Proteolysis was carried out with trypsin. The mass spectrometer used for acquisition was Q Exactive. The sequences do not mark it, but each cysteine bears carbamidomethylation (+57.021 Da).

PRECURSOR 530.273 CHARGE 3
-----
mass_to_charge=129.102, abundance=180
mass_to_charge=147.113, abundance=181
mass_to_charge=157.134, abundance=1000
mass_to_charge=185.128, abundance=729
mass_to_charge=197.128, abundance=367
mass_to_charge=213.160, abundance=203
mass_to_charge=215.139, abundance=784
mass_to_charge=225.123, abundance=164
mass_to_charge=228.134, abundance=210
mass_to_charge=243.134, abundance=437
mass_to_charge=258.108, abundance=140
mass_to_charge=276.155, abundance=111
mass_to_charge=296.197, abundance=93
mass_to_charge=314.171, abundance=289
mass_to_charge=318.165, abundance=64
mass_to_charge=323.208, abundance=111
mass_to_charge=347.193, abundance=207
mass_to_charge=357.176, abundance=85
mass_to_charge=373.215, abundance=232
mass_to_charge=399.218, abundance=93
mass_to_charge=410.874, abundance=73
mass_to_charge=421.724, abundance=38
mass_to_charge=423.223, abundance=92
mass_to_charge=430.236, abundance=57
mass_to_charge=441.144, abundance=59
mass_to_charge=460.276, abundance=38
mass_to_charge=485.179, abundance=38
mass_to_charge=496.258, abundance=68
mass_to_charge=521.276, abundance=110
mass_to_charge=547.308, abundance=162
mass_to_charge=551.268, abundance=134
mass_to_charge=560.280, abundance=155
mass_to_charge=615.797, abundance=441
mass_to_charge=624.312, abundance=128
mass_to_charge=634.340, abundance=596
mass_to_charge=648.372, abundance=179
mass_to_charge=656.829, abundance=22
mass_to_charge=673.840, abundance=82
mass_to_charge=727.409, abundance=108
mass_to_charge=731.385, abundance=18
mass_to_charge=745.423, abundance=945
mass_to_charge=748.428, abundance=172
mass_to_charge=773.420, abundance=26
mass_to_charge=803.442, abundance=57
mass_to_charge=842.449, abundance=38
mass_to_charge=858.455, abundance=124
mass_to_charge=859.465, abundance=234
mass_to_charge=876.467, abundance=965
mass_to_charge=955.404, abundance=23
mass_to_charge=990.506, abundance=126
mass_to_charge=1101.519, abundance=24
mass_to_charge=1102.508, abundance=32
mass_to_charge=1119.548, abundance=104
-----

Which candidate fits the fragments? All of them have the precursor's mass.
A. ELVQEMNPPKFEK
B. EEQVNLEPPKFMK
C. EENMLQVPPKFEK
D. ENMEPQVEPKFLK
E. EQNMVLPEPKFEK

It's A: ELVQEMNPPKFEK. How many b and y ions match? 14 for A, 2 for B, 6 for C, 1 for D and 5 for E.

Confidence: 99%
Peaks accounted for:
129.102  y1-H2O
147.113  y1
213.160  int LV
215.139  a2
225.123  b2-H2O
228.134  int VQ
243.134  b2
258.108  int QE
276.155  y2
323.208  int PPK
357.176  int VQE
373.215  y6 2+
421.724  y7-NH3 2+
423.223  y3
430.236  y7 2+
551.268  y9-H2O 2+
560.280  y9 2+
615.797  y10-NH3 2+
624.312  y10 2+
648.372  y5
673.840  y11 2+
727.409  y6-H2O
745.423  y6
859.465  y7
990.506  y8
1119.548  y9